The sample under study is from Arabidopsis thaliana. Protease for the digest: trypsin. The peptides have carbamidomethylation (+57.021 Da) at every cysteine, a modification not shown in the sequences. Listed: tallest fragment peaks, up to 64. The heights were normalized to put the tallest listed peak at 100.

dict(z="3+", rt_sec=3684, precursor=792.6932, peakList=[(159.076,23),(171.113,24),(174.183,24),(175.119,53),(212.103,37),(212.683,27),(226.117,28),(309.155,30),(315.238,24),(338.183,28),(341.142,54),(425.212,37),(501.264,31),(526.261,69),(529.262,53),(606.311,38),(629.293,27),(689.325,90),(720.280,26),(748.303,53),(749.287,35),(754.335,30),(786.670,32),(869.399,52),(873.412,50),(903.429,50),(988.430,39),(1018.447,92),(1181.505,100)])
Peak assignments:
171.11  b2
175.12  y1
212.10  int. PN
338.18  y2
425.21  y3
501.26  a6
526.26  y4
529.26  b6
689.33  y5
720.28  int. PTQYDD
754.34  y12^2
869.40  b9
903.43  y7
1018.45  y8
1181.51  y9
Best candidate: LGATADPNEPTQYDDVYTSYR
Confidence: confident, 99%
Elemental formula: C103H150N26O39
Calculated mass: 2375.0553 Da
Mass error: +1.0 ppm
Bond coverage: 11 of 20
Taxon: Arabidopsis thaliana
Neutral mass: 2375.058 Da
Termini: one end was not made by the enzyme